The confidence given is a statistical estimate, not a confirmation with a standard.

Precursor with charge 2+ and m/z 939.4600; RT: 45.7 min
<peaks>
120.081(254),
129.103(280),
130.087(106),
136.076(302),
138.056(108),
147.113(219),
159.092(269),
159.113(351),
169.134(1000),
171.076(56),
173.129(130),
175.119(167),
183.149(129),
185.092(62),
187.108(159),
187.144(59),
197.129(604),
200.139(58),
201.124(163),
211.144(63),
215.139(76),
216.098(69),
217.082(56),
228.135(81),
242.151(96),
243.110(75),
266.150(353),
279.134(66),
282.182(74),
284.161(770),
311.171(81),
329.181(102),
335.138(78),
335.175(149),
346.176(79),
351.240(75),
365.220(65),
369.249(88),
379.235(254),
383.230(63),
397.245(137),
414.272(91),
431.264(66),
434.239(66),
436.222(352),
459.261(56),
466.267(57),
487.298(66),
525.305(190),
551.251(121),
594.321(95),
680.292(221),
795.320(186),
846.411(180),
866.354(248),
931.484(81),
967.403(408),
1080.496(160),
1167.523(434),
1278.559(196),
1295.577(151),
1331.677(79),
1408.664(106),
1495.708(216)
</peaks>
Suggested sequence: SVPVSLQSLTADEDTGMK (prob. 99%)
Monoisotopic mass: 1876.9088 Da
Precursor mass error: -1.8 ppm
Bonds covered: 15 of 17
Source protein: Solute carrier family 22 member 2 (Slc22a2, O70577)
Stretches of unproven order: S1-V2, G16-M17
Fragment matches: y1-H2O at 129.103, y1-NH3 at 130.087, y1 at 147.113, a2 at 159.113, internal VP-CO at 169.134, internal SL-CO at 173.129, b2 at 187.108, internal LT-CO at 187.144, internal VP at 197.129, internal SL at 201.124, internal LT at 215.139, internal QS at 216.098, internal DT at 217.082, internal LQ at 242.151, b3-H2O at 266.150, b3 at 284.161, internal SLQ-H2O at 311.171, internal SLQ at 329.181, y3 at 335.175, b4-H2O at 365.220, b4 at 383.230, internal PVSL at 397.245, y4 at 436.222, internal PVSLQ at 525.305, y5 at 551.251, y6 at 680.292, y7 at 795.320, y16^2+ at 846.411, y8 at 866.354, y9 at 967.403, y10 at 1080.496, y11 at 1167.523, y12-NH3 at 1278.559, y12 at 1295.577, y13 at 1408.664, y14 at 1495.708

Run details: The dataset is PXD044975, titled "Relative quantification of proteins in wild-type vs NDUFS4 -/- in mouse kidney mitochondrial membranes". Origin (species): Mus musculus. Experimental condition: material: kidney mitochondrial membranes; genotype: wild type; health: healthy; time: age 4-5 weeks. Protease for the digest: trypsin. Spectra were acquired by HCD fragmentation; the instrument was Q Exactive HF.